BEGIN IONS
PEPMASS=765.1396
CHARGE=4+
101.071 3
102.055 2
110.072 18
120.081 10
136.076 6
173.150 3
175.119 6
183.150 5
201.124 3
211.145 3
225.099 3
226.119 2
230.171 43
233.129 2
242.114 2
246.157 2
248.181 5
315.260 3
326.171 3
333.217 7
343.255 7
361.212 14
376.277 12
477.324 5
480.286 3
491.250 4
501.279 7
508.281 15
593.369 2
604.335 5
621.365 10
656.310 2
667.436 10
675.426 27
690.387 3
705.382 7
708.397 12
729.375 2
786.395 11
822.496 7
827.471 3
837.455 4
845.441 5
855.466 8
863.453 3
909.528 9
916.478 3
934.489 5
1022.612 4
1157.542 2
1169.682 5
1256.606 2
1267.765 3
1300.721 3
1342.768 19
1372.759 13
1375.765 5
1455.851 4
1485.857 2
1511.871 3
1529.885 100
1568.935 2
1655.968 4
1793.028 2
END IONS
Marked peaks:
y1 175.119
y4 501.279
y6 729.375
y7 786.395
y11 1157.542
y12 1256.606
b2 491.250
b3 604.335
b4 705.382
b6 863.453
b7 934.489
b6-H2O 845.441
b7-H2O 916.478
imm. Q 101.071
whole tag 230.171
Leading candidate: [TMT6plex]-NM[Oxidation]ITGTAPLDGC[Carbamidomethyl]ILVVAANDGPMPQTR
How sure: 0.90
Modified residues: a TMT 6/10/11-plex tag on the N-terminus, oxidation on M2 and carbamidomethylation on C12
Elemental formula: C126[13C]4H218N35[15N]O42S3
Error: -0.1 ppm
Backbone bonds with an ion: 11 of 26
Protein: Elongation factor Tu, mitochondrial (TUFM, P49411)
Residues: 139-165
Protein's organism: Homo sapiens
Residues whose order the peaks leave open: N1-M2, G5-T6, P8-V15, A17-D20, P22-M23, P24-T26

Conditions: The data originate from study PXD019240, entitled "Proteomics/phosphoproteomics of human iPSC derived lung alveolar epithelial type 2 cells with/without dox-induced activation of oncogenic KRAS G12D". The specimen is from Homo sapiens. Conditions of this sample: strain: iPSC line with NKX2-1 GFP and SFTPC tdTomato reporters; material: iPSC-derived alveolar epithelial type 2 cells; genotype: doxycycline-inducible KRAS G12D in AAVS1; extract: whole proteome; tmt mix: doxycycline vs vehicle. Cleaved with trypsin. Instrument for these spectra: Q Exactive HF-X. These are deconvoluted peaks, so an ion of higher charge, the precursor included, can appear at its 1+ m/z.